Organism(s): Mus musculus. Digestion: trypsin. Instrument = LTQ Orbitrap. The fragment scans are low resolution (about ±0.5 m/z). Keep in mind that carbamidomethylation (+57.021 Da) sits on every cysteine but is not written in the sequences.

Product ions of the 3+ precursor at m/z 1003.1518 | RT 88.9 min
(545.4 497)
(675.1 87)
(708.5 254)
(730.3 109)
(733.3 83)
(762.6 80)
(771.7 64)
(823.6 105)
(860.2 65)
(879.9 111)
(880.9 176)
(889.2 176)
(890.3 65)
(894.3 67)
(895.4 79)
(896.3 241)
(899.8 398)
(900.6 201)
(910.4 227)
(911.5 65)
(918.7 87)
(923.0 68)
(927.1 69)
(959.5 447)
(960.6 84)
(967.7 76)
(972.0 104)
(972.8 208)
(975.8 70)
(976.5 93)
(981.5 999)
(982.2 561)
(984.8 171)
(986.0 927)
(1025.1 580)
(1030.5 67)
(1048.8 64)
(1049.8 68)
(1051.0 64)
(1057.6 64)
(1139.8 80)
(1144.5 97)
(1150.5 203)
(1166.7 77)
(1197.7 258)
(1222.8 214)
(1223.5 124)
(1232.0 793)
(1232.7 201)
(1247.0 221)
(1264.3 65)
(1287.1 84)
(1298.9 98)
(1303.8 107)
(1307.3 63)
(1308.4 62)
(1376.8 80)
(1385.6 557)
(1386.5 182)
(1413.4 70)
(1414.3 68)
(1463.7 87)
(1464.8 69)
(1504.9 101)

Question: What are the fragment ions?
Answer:
1232.0 → b23++
1025.1 → y18++
1385.6 → b26++
545.4 → y5
959.5 → b10
1197.7 → y21++
708.5 → y6
910.4 → y8
1247.0 → y22++
1150.5 → b22++
880.9 → y15++
1303.8 → y23++
823.6 → y7
1144.5 → y10
960.6 → b10 iso1
1376.8 → b26-H2O++
1049.8 → b20++
911.5 → y8 iso1
1057.6 → y9

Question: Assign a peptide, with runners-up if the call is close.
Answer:
* SGDAAIVDMVPGK[Label:13C(6)]PMCVESFSDYPPLGR[Label:13C(6)]	99%

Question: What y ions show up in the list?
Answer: y5, y6, y7, y8, y9, y10, y15, y18, y21, y22 and y23.

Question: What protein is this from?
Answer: Elongation factor 1-alpha 1 (Eef1a1, P10126), residues 396 to 423.

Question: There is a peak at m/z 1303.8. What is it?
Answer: m/z 1303.8 is due to y23++, that is, the last 23 residues (IVDMVPGKPMCVESFSDYPPLGR), charge 2+.

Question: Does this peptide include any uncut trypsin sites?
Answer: Count: 0.